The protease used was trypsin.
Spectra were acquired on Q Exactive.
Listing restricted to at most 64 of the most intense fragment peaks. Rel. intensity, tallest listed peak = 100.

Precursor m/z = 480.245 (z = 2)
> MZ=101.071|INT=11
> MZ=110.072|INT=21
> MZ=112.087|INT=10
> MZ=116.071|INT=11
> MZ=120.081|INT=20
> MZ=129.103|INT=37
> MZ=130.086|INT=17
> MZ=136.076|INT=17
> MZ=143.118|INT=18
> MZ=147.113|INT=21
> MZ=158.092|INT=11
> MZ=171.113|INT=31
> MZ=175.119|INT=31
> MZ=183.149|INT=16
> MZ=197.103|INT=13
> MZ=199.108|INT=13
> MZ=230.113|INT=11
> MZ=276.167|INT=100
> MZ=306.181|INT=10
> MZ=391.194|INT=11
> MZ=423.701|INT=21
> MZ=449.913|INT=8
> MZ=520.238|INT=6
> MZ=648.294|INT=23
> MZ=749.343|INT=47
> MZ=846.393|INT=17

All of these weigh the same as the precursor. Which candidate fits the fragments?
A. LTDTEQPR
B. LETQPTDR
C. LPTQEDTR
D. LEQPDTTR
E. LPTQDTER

C, sequence LPTQEDTR. Matched b and y fragment ions: 3 for A, 4 for B, 8 for C, 4 for D and 6 for E.

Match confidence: high, 99%
Ion assignments:
ion	m/z
y2	276.167
y6	749.343
internal PT-28	171.113
y1	175.119
y5	648.294
y7^2	423.701
y7	846.393
a2	183.149
internal PT	199.108
imm(Q)	101.071
internal TQ	230.113
y1-17	158.092
y3	391.194
imm(R-17)	112.087
y4	520.238